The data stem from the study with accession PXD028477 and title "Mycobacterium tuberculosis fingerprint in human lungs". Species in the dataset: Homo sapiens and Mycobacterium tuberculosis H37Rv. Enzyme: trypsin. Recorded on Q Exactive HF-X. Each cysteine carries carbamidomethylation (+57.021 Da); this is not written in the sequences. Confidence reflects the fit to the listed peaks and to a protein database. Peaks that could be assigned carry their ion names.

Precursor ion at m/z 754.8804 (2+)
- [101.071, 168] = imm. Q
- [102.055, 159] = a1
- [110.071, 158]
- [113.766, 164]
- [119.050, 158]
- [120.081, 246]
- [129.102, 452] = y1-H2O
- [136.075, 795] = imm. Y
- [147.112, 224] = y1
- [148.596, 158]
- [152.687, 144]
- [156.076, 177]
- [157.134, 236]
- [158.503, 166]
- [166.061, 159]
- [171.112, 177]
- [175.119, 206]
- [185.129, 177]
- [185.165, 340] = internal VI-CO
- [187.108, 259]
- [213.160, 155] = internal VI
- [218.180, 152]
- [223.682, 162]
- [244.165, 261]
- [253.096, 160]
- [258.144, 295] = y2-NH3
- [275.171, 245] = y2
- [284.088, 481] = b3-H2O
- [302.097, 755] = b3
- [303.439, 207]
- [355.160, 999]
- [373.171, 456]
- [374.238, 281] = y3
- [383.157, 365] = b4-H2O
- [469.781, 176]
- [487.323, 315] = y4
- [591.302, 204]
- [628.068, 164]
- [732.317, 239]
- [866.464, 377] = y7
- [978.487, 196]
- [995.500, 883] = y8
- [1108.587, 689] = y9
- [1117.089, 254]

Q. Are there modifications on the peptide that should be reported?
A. Nope.

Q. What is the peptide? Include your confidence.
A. EGDVIESYELVQK
Conf.: very high

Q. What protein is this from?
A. Translation initiation factor IF-2 (infB, P9WKK1, Mycobacterium tuberculosis), residues 885 to 897.

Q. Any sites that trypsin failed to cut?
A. No site was missed.